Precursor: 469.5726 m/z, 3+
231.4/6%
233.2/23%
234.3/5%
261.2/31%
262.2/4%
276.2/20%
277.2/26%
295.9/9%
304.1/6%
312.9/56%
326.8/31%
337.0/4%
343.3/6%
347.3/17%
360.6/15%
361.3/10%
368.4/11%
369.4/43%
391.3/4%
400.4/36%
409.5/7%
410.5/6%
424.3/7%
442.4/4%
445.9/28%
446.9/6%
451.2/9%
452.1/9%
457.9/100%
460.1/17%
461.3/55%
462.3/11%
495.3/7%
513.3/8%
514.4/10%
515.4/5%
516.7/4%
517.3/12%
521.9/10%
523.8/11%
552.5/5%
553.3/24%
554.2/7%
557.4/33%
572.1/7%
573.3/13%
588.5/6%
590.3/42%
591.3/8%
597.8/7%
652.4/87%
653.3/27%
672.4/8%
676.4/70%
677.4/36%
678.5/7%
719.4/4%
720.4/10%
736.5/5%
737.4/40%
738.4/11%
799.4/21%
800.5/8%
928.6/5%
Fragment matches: y2 +TR (276.2) | y3 +A (347.3) | y4 +N (461.3) | y4²⁺ (231.4) | y5 +E (590.3) | y5²⁺ (295.9) | y6 +F (737.4) | y6²⁺ (369.4) | b4 (442.4) | b7²⁺ +EVF (409.5) | y5-NH3 (573.3) | y6-H2O (719.4) | y6-NH3 (720.4) | b4-H2O (424.3) | b5-H2O (553.3) | b6-H2O (652.4) | b6-H2O²⁺ (326.8) | b7-H2O (799.4) | b7-H2O²⁺ (400.4) | b8-H2O (928.6) | b9-H2O²⁺ (521.9) | b10-H2O²⁺ (557.4) | y4+i (462.3) | y5+i (591.3) | b6-H2O+i (653.3) | y6+i (738.4) | b7-H2O+i (800.5)
Best candidate: EGVREVFENATR [0.99]
Modified residues: none; Calculated monoisotopic mass: 1405.6950 Da; Error: +0.7 ppm; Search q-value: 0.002; Protein match: Ras-like GTP-binding protein Rho1 (CGI_10012684, K1QVS0); Position in protein: 293-304; Protein's organism: Magallana gigas

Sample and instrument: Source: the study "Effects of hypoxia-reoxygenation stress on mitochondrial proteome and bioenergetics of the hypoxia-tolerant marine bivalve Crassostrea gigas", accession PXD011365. Sample: Magallana gigas. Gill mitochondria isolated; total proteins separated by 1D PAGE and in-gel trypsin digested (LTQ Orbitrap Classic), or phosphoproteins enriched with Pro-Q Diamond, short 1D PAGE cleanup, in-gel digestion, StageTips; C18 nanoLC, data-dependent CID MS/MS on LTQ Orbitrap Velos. Conditions of this sample: material: gill mitochondria; extract: phosphoprotein-enriched mitochondrial proteins. Digest: trypsin. Fragment m/z values are accurate only to about 0.5.